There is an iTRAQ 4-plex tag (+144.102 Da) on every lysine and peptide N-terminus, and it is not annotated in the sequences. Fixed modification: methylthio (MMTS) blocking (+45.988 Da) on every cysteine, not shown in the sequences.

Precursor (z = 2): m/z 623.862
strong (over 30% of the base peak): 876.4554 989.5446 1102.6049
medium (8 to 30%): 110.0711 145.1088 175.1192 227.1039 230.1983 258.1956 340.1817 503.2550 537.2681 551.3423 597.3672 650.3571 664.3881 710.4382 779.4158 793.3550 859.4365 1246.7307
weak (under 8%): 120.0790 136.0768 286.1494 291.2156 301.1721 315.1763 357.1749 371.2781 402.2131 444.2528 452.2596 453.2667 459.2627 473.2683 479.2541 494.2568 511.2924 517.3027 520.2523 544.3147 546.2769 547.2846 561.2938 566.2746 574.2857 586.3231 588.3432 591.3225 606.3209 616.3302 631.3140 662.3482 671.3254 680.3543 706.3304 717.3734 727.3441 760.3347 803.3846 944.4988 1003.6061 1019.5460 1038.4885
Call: ILPEIYAQR (99%)
Mods: only the fixed ones
Molecular formula: C55[13C]3H95N14[15N]O15
Bonds covered: 6 of 8
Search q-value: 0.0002
Taxon: Acidithiobacillus ferrooxidans
Measured neutral mass: 1245.709 Da
Ion assignments: 876.4554 = y7+, 989.5446 = y8+, 145.1088 = cleaved tag, 650.3571 = y5+, 258.1956 = b1+, 227.1039 = int. PE, 1246.7307 = p+, 779.4158 = y6+, 175.1192 = y1+, 859.4365 = y7-NH3+, 230.1983 = a1+, 537.2681 = y4+, 597.3672 = b4+, 286.1494 = y2-NH3+, 371.2781 = b2+, 136.0768 = Y immonium, 574.2857 = int. PEIYA, 520.2523 = y4-NH3+

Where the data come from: The biological material was derived from Acidithiobacillus ferrooxidans ATCC 53993. Cells washed, sonicated; proteins precipitated, reduced (TCEP), alkylated (MMTS), trypsin-digested, iTRAQ 4-plex labelled (114 control, 115 adapted 100 mM CdSO4, 116 75 mM CdSO4 shock), pooled; nanoLC C18 250 min gradient, TripleTOF 5600 IDA. Experimental condition: strain: ATCC 53993; material: cells; itraq mix: control (114), adapted to 100 mM CdSO4 (115), 60 min shock in 75 mM CdSO4 (116). Proteins were digested with trypsin. Spectra from TripleTOF 5600.